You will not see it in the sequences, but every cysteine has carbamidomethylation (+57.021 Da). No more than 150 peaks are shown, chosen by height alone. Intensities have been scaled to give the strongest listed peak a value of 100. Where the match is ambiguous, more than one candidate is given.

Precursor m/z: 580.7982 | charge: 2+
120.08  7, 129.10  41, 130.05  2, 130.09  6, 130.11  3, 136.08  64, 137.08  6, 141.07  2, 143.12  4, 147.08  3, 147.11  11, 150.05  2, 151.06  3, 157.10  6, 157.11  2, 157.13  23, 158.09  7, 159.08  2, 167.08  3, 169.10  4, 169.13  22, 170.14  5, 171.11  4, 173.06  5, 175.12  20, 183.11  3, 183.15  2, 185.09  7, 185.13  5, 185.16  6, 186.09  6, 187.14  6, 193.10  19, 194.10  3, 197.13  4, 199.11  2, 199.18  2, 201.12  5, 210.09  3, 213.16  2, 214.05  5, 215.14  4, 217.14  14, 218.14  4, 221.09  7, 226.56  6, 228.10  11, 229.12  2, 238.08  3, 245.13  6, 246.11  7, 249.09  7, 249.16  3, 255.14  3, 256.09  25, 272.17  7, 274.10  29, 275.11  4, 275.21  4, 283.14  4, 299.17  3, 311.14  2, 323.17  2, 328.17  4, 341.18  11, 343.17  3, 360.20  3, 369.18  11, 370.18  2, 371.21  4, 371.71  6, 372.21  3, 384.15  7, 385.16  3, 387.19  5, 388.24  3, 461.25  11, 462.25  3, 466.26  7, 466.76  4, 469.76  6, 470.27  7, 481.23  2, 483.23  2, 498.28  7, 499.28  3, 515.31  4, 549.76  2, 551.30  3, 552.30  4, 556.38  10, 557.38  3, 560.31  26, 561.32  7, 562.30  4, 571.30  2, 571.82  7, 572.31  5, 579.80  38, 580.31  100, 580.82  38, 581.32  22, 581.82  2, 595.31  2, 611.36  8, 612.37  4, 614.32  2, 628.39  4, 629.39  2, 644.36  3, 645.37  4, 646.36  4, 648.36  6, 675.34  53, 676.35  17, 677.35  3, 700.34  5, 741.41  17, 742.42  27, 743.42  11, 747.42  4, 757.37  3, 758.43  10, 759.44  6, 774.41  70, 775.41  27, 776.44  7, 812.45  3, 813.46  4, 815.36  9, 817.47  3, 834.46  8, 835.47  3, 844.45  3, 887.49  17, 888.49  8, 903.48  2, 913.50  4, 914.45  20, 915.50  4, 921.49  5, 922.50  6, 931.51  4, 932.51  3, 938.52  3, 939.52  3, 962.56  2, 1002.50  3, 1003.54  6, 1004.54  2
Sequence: DGTIVDVTNAR (confidence 99%)
Intensity explained: 28%; Observed mass: 1159.582 Da
Assignments:
mz,ion
175.12,y1
360.20,y3
461.25,y4
560.31,y5
675.34,y6
774.41,y7
887.49,y8
173.06,b2
274.10,b3
387.19,b4
157.11,y1-18
158.09,y1-17
343.17,y3-17
256.09,b3-18
369.18,b4-18
246.11,a3
275.11,b3 iso1
370.18,b4-18 iso1
462.25,y4 iso1
561.32,y5 iso1
676.35,y6 iso1
677.35,y6 iso2
775.41,y7 iso1
888.49,y8 iso1
Likely interfering peptide: LMTAPPSEALK, charge 2, m/z 579.31; its peaks: y1 147.11, b2 245.13, y6 644.36, y7 741.41, y8 812.45, y9 913.50

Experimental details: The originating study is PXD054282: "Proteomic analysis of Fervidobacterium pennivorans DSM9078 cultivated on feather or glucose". Species sampled: Fervidobacterium pennivorans DSM 9078. Recorded for this sample: strain: DSM 9078; genome: CP003260. The enzyme used for digestion was trypsin. Instrument for these spectra: Orbitrap Exploris 480.